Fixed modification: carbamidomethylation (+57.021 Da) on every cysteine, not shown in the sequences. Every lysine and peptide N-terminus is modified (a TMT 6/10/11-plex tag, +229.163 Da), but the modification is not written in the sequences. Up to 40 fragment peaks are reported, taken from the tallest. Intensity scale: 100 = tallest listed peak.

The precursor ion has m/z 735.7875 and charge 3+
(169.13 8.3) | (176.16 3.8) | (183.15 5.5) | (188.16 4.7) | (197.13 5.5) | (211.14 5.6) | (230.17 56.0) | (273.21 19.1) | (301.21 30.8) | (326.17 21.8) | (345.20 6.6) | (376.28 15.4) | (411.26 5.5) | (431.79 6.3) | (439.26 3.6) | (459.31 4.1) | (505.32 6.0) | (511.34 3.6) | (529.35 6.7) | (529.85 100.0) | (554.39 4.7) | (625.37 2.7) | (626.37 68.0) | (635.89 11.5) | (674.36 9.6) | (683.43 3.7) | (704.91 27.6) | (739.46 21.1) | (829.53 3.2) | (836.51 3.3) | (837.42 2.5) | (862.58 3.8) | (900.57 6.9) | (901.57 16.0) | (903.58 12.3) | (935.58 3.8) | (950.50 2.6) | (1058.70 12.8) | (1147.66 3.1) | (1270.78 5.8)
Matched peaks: 376.28 -> y1 +K, 505.32 -> y2 +E, 862.58 -> y3 +K, 431.79 -> y3^2+, 1058.70 -> y5 +PV, 529.85 -> y5^2+, 1270.78 -> y7 +PD, 635.89 -> y7^2+, 301.21 -> b1 +A, 511.34 -> b3 +PL, 626.37 -> b4 +D, 739.46 -> b5 +I, 836.51 -> b6 +P, 935.58 -> b7 +V, 1147.66 -> b9 +PD, 273.21 -> a1, 169.13 -> internal PV-CO, 183.15 -> internal PL-CO, 197.13 -> internal PV, 211.14 -> internal PL, 326.17 -> internal PLD, 439.26 -> internal PLDI, 554.39 -> internal PVK, 683.43 -> internal PVKE, 230.17 -> cleaved tag
Best candidate: APLDIPVPDPVKEK
Confidence in the match: 99%
Modified residues: only the fixed ones
Chemical formula: C94[13C]12H176N19[15N]3O27
Bonds covered: 10 of 13
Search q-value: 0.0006
Species: Mus musculus
Neutral mass: 2204.341 Da

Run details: Sampled organism(s): Mus musculus. Muscle cryosections lysed in SDS, filter-aided digestion with trypsin, TMT10plex labelling, IPG-IEF pH 3.7-4.9 peptide fractionation; nanoLC C18 with DMSO/formic acid gradient, Q Exactive data-dependent top-5 HCD. Peptides were generated by digestion with trypsin. Instrument and fragmentation method: Q Exactive, HCD.